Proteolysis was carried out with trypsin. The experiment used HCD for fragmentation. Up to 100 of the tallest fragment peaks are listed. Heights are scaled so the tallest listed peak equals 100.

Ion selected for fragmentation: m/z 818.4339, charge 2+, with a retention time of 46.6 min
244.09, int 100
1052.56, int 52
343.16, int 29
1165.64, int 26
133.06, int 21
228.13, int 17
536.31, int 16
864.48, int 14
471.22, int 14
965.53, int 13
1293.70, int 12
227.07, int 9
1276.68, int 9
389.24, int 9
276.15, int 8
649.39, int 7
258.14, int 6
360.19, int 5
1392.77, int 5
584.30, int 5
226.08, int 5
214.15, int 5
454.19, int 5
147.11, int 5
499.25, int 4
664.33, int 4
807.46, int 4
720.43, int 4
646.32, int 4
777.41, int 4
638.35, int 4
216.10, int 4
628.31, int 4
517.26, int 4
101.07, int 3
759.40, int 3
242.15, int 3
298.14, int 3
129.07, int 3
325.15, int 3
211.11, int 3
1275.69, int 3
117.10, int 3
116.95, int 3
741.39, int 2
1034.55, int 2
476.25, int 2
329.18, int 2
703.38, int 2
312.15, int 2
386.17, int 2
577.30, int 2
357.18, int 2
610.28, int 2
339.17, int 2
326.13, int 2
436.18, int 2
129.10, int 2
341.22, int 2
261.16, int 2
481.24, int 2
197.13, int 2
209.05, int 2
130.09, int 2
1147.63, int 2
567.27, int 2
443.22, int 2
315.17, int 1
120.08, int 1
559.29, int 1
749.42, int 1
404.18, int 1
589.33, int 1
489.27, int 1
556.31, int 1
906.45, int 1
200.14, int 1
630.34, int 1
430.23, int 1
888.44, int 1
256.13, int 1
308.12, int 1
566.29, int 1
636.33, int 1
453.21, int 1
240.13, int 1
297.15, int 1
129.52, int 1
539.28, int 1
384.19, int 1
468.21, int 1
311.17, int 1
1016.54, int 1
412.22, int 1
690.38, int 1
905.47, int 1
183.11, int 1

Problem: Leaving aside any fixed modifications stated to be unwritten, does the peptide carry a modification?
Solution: No modifications to list.

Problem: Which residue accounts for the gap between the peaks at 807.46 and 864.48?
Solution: The gap is 57.02, which matches glycine (G), residue mass 57.02.

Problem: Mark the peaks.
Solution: 101.07: imm Q; 120.08: imm F; 129.10: y1-H2O; 130.09: y1-NH3; 147.11: y1; 200.14: internal-QV-CO; 214.15: internal-QI-CO; 216.10: a2; 226.08: b2-H2O; 227.07: b2-NH3; 228.13: internal-QV; 242.15: internal-QI; 244.09: b2; 258.14: y2-H2O; 261.16: internal-LF; 276.15: y2; 311.17: internal-QIS-H2O; 315.17: a3; 325.15: b3-H2O; 326.13: b3-NH3; 329.18: internal-QIS; 341.22: internal-VQI; 343.16: b3; 389.24: y3; 430.23: internal-QIST; 443.22: a4; 453.21: b4-H2O; 454.19: b4-NH3; 471.22: b4; 536.31: y4; 556.31: a5; 566.29: b5-H2O; 567.27: b5-NH3; 584.30: b5; 638.35: y12-H2O++; 649.39: y5; 720.43: y6; 807.46: y7; 864.48: y8; 965.53: y9; 1034.55: y10-H2O; 1052.56: y10; 1147.63: y11-H2O; 1165.64: y11; 1275.69: y12-H2O; 1276.68: y12-NH3; 1293.70: y12; 1392.77: y13

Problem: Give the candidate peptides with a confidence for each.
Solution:
1. DQVQISTGSALFIEK (99%)

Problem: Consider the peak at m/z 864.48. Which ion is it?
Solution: The peak at m/z 864.48 comes from y8, that is, the last 8 residues (GSALFIEK), charge 1+.

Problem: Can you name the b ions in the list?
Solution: b2, b3, b4 and b5.

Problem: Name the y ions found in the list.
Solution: y1, y2, y3, y4, y5, y6, y7, y8, y9, y10, y11, y12 and y13.